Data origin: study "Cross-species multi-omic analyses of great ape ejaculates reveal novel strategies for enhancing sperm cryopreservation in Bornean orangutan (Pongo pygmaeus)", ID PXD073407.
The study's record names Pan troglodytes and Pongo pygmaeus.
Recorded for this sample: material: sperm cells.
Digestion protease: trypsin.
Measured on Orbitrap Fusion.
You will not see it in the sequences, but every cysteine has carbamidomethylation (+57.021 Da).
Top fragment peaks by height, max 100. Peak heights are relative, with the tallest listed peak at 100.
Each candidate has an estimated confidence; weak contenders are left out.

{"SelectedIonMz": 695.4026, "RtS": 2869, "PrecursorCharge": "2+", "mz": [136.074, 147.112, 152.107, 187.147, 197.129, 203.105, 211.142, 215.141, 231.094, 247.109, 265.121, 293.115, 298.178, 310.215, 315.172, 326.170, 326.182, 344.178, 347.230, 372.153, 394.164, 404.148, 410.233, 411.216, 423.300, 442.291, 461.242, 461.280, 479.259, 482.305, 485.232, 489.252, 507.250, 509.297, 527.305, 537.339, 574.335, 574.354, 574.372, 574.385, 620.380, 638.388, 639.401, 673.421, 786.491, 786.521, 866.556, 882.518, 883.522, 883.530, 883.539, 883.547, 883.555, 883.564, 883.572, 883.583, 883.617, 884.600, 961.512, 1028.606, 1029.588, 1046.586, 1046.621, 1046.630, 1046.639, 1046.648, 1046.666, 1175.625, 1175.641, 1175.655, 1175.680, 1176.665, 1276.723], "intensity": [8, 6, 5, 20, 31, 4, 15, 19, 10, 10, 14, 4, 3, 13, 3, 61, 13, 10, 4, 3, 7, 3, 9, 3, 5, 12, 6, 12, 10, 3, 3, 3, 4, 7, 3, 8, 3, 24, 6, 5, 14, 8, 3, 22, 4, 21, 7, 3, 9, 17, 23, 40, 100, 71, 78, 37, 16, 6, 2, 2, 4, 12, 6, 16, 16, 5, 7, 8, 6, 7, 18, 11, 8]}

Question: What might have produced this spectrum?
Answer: LTEYPLVINTVK (prob. 99%)

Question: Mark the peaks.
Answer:
m/z 147.112: y1
m/z 347.230: y3
m/z 461.280: y4
m/z 574.354: y5
m/z 673.421: y6
m/z 786.521: y7
m/z 883.564: y8
m/z 442.291: y8 2+
m/z 1046.621: y9
m/z 1175.655: y10
m/z 1276.723: y11
m/z 215.141: b2
m/z 344.178: b3
m/z 507.250: b4
m/z 1028.606: y9-H2O
m/z 1029.588: y9-NH3
m/z 197.129: b2-H2O
m/z 326.170: b3-H2O
m/z 187.147: a2
m/z 310.215: int. PLV
m/z 394.164: int. TEY
m/z 423.300: int. PLVI
m/z 537.339: int. PLVIN
m/z 638.388: int. PLVINT
m/z 136.074: Y immonium

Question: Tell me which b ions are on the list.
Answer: b2, b3 and b4.

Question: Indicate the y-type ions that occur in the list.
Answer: y1, y3, y4, y5, y6, y7, y8, y9, y10 and y11.